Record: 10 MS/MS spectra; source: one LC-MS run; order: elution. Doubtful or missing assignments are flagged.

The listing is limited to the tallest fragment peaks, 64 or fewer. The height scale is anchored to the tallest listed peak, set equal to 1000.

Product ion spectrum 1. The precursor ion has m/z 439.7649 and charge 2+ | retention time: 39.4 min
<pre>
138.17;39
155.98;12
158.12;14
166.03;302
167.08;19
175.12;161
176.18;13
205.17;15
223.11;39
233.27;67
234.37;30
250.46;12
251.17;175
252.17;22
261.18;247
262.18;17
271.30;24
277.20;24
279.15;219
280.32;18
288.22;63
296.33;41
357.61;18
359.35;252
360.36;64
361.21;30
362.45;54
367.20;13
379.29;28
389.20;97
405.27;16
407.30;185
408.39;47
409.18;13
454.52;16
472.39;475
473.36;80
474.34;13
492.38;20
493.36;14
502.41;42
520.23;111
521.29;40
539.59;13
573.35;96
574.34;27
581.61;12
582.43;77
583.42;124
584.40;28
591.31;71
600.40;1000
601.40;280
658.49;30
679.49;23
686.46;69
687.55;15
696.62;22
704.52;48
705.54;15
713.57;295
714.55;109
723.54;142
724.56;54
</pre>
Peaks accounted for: 175.12 = y1 +R, 288.22 = y2 +L, 359.35 = y3 +A, 277.20 = b2 +YI, 520.23 = b4 +RS, 591.31 = b5 +A, 704.52 = b6 +L, 573.35 = b5-H2O, 686.46 = b6-H2O, 360.36 = y3 isotope, 521.29 = b4 isotope, 687.55 = b6-H2O isotope, 705.54 = b6 isotope
Best match: YIRSALR
Reliability: very low
Observed mass: 877.515 Da

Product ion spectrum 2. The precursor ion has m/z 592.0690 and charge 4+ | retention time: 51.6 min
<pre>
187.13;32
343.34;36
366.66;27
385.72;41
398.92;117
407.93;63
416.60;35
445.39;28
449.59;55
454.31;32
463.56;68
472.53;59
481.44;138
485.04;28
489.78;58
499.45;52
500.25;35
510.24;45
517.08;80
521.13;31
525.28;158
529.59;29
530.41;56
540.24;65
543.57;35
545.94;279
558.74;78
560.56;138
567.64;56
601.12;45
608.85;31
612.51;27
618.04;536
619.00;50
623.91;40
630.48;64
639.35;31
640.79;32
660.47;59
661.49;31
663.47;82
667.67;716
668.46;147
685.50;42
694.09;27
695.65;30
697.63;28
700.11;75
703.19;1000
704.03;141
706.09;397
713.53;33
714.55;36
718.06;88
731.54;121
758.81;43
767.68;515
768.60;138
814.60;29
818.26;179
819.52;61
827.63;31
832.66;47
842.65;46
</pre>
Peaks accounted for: nothing assigned
Best match: not identified
Observed mass: 2364.247 Da

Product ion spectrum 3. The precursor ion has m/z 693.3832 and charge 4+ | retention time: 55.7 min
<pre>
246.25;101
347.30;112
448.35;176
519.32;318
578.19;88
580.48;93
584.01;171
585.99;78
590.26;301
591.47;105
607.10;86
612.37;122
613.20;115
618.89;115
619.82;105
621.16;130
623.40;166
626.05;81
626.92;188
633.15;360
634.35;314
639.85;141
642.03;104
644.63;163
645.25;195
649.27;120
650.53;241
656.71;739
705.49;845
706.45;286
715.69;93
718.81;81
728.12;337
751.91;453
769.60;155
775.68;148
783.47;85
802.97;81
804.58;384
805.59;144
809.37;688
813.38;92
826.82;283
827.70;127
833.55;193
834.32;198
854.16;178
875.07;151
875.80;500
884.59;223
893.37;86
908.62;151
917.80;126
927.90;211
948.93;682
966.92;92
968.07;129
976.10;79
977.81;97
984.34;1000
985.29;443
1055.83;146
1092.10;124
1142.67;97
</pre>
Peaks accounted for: nothing assigned
Best match: none found
Observed mass: 2769.504 Da

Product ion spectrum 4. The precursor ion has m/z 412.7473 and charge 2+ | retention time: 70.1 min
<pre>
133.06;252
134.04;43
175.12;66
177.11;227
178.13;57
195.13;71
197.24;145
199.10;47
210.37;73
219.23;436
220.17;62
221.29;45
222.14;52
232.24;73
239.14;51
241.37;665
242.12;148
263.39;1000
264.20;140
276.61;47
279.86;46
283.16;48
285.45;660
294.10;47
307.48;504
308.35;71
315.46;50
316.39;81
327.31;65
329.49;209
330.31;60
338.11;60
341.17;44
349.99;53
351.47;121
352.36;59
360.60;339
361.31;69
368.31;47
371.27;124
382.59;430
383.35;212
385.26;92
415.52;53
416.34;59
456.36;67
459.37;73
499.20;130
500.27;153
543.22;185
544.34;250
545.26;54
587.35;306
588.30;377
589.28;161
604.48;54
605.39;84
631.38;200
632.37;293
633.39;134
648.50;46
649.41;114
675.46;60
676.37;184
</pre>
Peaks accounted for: nothing assigned
Best match: none found
Observed mass: 823.480 Da

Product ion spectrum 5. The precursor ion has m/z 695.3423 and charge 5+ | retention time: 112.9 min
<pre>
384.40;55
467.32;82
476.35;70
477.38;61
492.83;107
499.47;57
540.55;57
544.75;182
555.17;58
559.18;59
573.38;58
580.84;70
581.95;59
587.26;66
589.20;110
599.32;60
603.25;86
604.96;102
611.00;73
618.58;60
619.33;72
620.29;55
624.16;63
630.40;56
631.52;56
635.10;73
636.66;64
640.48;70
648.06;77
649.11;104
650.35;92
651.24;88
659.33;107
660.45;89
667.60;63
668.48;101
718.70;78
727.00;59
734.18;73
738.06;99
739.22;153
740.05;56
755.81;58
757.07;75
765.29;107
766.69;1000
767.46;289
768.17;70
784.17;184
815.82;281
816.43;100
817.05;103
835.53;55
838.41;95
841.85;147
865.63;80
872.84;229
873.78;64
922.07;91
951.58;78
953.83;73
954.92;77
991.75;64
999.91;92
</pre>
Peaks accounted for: 738.06 = y13(2+), 766.69 = y14(2+) +G, 872.84 = y16(2+) +LV, 838.41 = b8, 951.58 = b9 +L, 865.63 = b16(2+), 922.07 = b17(2+) +L, 999.91 = b19(2+) +VG, 603.25 = b6-NH3
Best match: FQSSAVM[+15.9949]ALQEASEAYLVGLFEDTNLCAIHAK
Reliability: fairly high
Observed mass: 3471.675 Da

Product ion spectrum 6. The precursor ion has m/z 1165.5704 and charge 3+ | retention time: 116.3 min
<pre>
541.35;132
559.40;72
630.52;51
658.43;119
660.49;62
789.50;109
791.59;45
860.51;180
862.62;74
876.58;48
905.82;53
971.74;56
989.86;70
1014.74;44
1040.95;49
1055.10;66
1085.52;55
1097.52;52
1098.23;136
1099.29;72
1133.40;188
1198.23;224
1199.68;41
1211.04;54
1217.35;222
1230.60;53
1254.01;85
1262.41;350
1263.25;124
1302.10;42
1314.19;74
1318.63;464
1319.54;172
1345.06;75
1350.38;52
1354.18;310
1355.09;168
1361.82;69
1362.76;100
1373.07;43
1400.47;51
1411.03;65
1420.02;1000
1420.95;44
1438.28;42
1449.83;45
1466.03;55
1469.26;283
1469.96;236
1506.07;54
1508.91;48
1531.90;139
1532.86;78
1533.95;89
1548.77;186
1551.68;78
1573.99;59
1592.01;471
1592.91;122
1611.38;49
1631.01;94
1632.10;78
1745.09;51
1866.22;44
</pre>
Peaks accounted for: nothing assigned
Best match: not identified
Observed mass: 3493.689 Da

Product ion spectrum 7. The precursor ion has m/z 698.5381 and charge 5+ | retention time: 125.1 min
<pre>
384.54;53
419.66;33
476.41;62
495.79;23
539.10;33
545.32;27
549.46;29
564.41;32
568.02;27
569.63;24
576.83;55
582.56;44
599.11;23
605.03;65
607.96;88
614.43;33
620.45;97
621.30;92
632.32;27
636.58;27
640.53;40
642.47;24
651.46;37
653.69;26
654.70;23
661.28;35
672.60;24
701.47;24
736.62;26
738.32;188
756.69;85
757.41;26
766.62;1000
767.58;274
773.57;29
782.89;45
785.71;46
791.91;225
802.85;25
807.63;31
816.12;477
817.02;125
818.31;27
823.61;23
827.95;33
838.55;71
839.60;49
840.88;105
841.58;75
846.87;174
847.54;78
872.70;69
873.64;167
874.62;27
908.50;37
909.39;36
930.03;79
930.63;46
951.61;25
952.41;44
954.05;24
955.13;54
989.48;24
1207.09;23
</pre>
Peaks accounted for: 642.47 = y6, 607.96 = y11(2+), 738.32 = y13(2+) +LF, 766.62 = y14(2+) +G, 816.12 = y15(2+) +V, 872.70 = y16(2+) +L, 846.87 = y23(3+), 620.45 = b6, 838.55 = b8 +M[+15.9949]A, 951.61 = b9 +L, 756.69 = b14(2+), 791.91 = b15(2+) +A, 873.64 = b16(2+) +Y, 839.60 = b8 isotope
Best match: FQSSAVM[+15.9949]ALQEACEAYLVGLFEDTNLCAIHAK
Reliability: fairly high
Observed mass: 3487.654 Da

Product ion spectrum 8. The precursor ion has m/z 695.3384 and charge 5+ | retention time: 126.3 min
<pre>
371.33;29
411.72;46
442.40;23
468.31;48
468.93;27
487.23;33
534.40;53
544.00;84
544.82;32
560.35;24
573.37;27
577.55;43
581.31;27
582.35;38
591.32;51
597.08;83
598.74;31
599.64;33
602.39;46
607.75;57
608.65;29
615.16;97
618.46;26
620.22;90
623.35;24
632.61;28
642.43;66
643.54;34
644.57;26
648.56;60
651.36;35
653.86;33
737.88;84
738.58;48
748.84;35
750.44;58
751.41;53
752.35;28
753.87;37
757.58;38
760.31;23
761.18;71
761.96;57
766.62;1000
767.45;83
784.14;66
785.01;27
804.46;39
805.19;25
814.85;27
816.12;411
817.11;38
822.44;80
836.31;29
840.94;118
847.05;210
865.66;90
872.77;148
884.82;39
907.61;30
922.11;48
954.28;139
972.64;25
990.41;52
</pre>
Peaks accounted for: 468.31 = y4, 642.43 = y6 +CA, 766.62 = y14(2+), 816.12 = y15(2+) +V, 872.77 = y16(2+) +L, 954.28 = y17(2+) +Y, 847.05 = y23(3+), 620.22 = b6, 822.44 = b8 +MA, 597.08 = b11(2+) +LQE, 865.66 = b16(2+), 840.94 = y23-H2O(3+), 643.54 = y6 isotope
Best match: FQSSAVMALQEACEAYLVGLFEDTNLCAIHAK
Reliability: fairly high
Observed mass: 3471.656 Da

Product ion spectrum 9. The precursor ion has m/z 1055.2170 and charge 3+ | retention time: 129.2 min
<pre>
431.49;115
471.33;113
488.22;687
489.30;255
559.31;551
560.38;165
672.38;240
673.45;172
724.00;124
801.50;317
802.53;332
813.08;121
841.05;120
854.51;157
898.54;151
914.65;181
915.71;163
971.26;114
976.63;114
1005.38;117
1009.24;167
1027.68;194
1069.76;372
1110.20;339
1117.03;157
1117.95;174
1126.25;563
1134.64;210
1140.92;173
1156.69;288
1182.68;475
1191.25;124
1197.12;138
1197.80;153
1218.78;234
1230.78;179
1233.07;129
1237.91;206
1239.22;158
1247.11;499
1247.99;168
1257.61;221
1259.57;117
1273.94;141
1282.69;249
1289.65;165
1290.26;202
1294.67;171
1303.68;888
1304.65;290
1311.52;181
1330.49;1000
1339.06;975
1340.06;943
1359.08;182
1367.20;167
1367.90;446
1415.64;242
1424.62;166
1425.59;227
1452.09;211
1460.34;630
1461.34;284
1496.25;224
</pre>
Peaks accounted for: nothing assigned
Best match: no confident match
Observed mass: 3162.629 Da

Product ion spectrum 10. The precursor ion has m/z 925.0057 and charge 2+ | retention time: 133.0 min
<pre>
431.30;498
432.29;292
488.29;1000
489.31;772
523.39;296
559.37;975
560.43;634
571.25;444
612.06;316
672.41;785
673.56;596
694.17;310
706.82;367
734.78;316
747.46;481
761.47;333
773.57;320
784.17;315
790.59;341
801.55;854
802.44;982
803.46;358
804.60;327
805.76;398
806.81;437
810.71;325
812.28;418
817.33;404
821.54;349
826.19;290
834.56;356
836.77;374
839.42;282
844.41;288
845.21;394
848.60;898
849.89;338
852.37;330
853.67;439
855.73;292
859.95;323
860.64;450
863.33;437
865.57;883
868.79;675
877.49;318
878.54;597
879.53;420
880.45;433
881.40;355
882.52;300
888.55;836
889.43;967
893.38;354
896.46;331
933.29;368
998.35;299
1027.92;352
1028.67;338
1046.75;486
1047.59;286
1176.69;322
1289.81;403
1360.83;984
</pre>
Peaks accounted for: nothing assigned
Best match: unknown
Observed mass: 1847.997 Da

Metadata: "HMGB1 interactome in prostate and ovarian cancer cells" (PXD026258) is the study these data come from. Sample organism: Homo sapiens. Sample details: material: cancer cells. The protease used was trypsin. Fragment spectra were generated by CID and measured on LTQ Orbitrap Velos. Fragment masses are of low resolution, good to about 0.5 m/z.